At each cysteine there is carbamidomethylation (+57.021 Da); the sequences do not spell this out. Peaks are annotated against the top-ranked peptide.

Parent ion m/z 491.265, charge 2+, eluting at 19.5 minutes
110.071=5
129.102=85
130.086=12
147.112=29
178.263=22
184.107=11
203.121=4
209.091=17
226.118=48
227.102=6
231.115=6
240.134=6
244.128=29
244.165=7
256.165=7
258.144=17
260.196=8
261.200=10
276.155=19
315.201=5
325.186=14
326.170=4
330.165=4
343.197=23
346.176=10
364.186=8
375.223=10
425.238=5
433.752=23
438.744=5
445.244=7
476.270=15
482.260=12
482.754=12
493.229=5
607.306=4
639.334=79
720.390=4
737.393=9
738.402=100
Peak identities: y6 738.40; y1-H2O 129.10; y5 639.33; b2-H2O 226.12; y1 147.11; b2 244.13; y7^2 433.75; b3 343.20; y2 276.16; y2-H2O 258.14; y4 476.27; b3-H2O 325.19; y1-NH3 130.09; precursor-NH3^2 482.75; precursor-H2O^2 482.26; y3 375.22; internal VYT-H2O 346.18; internal VYT 364.19; b2-NH3 227.10; y7-NH3^2 425.24; a3 315.20; internal YTVE 493.23; y6-H2O 720.39; b3-NH3 326.17; internal TVE 330.17; b5 607.31
Putative peptide: DKVYTVEK, probability 99%
Modifications: none | Chemical formula: C44H72N10O15 | Precursor neutral mass: 980.515 Da | Order taken from the database: none

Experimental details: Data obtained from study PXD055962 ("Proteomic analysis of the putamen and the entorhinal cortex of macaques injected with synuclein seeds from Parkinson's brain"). The proteins were cleaved with trypsin. Note that the data were acquired on Orbitrap Fusion Lumos with HCD fragmentation.